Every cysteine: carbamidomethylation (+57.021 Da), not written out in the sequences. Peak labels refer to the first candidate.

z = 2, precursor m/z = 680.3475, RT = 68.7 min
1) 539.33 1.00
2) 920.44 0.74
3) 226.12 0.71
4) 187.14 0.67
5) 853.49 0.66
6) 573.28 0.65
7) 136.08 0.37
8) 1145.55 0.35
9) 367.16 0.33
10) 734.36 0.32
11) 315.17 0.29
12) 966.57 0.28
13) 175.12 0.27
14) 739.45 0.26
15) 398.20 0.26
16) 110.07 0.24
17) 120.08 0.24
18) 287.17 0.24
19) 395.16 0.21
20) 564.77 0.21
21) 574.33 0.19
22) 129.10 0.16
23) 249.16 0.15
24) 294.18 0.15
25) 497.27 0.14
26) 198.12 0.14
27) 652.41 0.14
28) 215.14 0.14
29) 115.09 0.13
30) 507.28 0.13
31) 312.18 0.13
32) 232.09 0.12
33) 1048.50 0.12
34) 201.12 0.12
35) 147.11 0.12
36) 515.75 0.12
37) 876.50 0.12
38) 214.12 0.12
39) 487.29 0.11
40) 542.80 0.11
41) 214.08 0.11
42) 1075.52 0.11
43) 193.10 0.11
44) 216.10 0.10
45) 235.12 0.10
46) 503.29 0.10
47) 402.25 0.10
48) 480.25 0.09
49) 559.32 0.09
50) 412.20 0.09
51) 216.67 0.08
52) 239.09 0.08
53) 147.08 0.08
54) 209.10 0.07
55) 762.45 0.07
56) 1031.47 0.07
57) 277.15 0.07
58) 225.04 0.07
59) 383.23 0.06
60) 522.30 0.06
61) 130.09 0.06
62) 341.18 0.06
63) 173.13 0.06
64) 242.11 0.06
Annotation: 175.12 y(1) | 187.14 a(2) | 215.14 b(2) | 294.18 b(3)-H2O | 402.25 y(3) | 412.20 internal PQW | 503.29 y(4) | 515.75 y(8)-H2O²⁺ | 564.77 y(9)-NH3²⁺ | 573.28 y(9)²⁺ | 574.33 y(5) | 734.36 y(6) | 920.44 y(7) | 1031.47 y(8)-NH3 | 1048.50 y(8) | 1145.55 y(9)
ID: TIPQWCATINR - confident
Explained intensity: 33%; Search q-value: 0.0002; Source protein: Initiator tRNA phosphoribosyl-transferase (A0A0F7SUK7); Species: Phaffia rhodozyma; Observed mass: 1358.680 Da; Order not fixed by the main ion series: T1-I2, I9-N10
Likely co-fragmented peptide: SSGYINSLPPAVR/2 at m/z 680.86, with 232.09 b(3) | 395.16 b(4) | 539.33 y(5) | 652.41 y(6) | 739.45 y(7) | 853.49 y(8) | 966.57 y(9)

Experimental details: Sample origin: Phaffia rhodozyma. The sample: strain: CBS 6938; genotype: wild type; material: cells; time: 12 h culture; extract: K-ε-GG ubiquitin remnant peptide enrichment. enzyme=trypsin. Fragmentation: HCD; instrument: Q Exactive HF-X.